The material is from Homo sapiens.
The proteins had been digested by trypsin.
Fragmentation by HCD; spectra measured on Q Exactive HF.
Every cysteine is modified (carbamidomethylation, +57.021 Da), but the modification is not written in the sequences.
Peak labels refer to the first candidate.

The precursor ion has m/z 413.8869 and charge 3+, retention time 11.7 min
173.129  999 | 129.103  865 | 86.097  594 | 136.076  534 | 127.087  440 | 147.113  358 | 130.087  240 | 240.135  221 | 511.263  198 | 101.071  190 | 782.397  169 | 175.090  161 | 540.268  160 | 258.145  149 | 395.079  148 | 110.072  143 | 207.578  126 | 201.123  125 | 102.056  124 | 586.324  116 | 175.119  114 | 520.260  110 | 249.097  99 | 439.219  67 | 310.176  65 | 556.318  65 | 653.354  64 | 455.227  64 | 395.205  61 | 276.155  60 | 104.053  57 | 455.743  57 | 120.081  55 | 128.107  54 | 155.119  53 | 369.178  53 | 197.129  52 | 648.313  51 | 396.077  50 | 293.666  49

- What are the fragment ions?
  m/z 147.113: y1+
m/z 276.155: y2+
m/z 439.219: y3+
m/z 540.268: y4+
m/z 653.354: y5+
m/z 782.397: y6+
m/z 455.743: y7++
m/z 520.260: y8++
m/z 201.123: b2+
m/z 129.103: y1-H2O+
m/z 130.087: y1-NH3+
m/z 258.145: y2-H2O+
m/z 511.263: y8-H2O++
m/z 173.129: a2+
m/z 86.097: immonium L/I
m/z 102.056: immonium E
m/z 136.076: immonium Y

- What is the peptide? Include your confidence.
  TVEKELTYEK (very strong)

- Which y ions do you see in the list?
  y1, y2, y3, y4, y5, y6, y7 and y8.

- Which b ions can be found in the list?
  b2.

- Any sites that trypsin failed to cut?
  Total missed: 1 (after K4).

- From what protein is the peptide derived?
  Serpin B6 (SERPINB6, P35237), residues 243 to 252.